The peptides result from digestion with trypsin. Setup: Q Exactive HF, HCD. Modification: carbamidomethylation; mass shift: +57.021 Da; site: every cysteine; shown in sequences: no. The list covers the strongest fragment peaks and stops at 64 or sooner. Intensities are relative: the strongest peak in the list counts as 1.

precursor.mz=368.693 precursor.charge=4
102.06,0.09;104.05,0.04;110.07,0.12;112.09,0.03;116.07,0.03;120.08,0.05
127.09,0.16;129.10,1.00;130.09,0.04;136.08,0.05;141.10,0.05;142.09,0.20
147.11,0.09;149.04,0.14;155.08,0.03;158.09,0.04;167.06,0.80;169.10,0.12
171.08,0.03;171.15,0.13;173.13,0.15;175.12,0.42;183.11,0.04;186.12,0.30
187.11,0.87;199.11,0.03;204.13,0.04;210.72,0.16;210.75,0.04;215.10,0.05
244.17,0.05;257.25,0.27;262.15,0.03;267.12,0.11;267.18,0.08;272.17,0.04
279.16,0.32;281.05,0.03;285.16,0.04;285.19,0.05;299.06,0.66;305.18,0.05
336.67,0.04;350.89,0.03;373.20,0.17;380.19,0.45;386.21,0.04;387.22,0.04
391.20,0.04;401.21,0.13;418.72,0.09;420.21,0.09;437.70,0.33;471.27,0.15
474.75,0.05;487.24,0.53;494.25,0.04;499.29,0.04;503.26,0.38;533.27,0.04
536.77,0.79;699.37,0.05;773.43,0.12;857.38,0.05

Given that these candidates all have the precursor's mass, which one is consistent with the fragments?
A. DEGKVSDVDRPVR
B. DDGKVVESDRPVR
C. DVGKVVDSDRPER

Result: C, DVGKVVDSDRPER. Matching b and y ions: 2 for A, 2 for B and 9 for C.

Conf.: firm
Labelled peaks: [(187.11, "a2"), (536.77, "y9++"), (487.24, "y8++"), (380.19, "y6++"), (175.12, "y1"), (437.70, "y7++"), (279.16, "y4++"), (401.21, "y3"), (102.06, "Imm-E"), (215.10, "b2"), (285.19, "int(VGK)"), (857.38, "y7-NH3"), (336.67, "y5++"), (158.09, "y1-NH3"), (112.09, "Imm-R-NH3")]